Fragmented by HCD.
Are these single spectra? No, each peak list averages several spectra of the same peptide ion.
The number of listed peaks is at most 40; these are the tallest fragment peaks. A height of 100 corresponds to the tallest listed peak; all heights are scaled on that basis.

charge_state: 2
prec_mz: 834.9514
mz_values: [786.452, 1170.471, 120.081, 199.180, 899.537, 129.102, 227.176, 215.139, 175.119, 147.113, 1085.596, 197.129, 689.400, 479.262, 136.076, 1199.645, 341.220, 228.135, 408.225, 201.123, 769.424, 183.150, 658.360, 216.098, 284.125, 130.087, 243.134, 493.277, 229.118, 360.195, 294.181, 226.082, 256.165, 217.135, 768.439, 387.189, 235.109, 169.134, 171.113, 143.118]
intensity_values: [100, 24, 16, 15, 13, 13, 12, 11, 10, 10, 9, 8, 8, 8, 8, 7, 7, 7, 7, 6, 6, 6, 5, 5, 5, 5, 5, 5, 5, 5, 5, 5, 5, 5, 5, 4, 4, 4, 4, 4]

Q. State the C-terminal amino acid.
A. The residue is lysine (K).

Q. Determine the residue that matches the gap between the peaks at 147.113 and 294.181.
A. Gap 147.068: phenylalanine (F), residue mass 147.068.

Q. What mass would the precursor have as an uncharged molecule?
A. 1667.888 Da, calculated as (m/z − 1.00728) × 2.

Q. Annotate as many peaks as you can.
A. y_1 +K = 147.113, y_2 +F = 294.181, y_3 +N = 408.225, y_4 +A = 479.262, y_6 +PL = 689.400, y_7 +P = 786.452, y_8 +L = 899.537, y_10 +N[+0.9840]A = 1085.596, y_11 +N = 1199.645, b_2 +LL = 227.176, b_3 +N = 341.220, y_1-H2O = 129.102, y_1-NH3 = 130.087, y_7-NH3 = 769.424, a_2 = 199.180, int LN = 228.135, int PPLAN = 493.277, imm(F) = 120.081

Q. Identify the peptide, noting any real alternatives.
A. {"LLNENN[+0.9840]ALPPLANFK": "90%", "LLNEN[+0.9840]NALPPLANFK": "10%"}
The doubt is over which residue is modified.